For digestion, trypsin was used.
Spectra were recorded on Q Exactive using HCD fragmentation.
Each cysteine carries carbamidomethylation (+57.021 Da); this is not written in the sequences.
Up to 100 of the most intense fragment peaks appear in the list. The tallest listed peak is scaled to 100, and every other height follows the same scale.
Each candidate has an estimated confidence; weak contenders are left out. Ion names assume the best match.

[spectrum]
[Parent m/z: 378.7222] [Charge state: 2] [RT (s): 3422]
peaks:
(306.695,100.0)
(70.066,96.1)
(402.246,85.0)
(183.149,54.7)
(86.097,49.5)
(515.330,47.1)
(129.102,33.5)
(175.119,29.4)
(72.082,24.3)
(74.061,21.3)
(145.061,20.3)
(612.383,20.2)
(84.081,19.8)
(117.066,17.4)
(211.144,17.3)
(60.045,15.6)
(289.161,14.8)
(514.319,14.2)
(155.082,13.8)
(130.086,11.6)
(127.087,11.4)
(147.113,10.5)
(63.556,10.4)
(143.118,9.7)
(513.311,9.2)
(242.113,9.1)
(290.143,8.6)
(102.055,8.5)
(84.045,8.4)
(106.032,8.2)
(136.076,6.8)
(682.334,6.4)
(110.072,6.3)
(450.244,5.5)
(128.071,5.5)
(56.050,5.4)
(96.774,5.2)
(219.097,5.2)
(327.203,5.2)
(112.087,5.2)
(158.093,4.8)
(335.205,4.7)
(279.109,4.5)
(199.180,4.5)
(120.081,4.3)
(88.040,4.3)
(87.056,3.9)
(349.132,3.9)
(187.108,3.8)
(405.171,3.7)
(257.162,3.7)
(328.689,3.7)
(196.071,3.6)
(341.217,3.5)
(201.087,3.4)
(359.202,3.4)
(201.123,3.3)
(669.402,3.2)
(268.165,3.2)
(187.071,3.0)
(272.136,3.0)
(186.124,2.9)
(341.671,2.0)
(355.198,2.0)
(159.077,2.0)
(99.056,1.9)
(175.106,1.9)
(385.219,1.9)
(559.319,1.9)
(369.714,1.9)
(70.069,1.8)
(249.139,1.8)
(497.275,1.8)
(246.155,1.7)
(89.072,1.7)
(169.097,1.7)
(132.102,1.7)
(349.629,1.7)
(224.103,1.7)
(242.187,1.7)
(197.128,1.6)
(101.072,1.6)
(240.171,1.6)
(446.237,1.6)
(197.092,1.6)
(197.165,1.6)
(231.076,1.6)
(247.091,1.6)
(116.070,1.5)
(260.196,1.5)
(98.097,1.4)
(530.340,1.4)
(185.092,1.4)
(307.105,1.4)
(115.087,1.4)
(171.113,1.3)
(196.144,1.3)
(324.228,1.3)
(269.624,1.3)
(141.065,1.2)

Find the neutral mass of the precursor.
755.430 Da, calculated as (m/z − 1.00728) × 2.

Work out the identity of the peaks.
60.045 a1, 70.066 immonium P, 86.097 immonium L/I, 87.056 immonium N, 112.087 immonium R-NH3, 117.066 a2, 127.087 internal GP-CO, 145.061 b2, 155.082 internal GP, 158.093 y1-NH3, 175.119 y1, 183.149 internal PI-CO, 211.144 internal PI, 224.103 b3-H2O, 242.113 b3, 268.165 internal GPI, 272.136 y2-NH3, 289.161 y2, 306.695 y5²⁺, 324.228 internal PIL, 327.203 a4, 335.205 y6²⁺, 341.217 internal ILN, 355.198 b4, 369.714 p-H2O²⁺, 385.219 y3-NH3, 402.246 y3, 515.330 y4, 612.383 y5, 669.402 y6

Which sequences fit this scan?
SGPILNR
Match confidence: 0.99

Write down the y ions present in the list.
y1, y2, y3, y4, y5 and y6.

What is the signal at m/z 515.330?
The peak at m/z 515.330 belongs to y4, i.e. the last 4 residues (ILNR), charge 1+.

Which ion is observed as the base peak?
That peak, m/z 306.695, is y5²⁺: the last 5 residues (PILNR), charge 2+.

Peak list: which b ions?
b2, b3 and b4.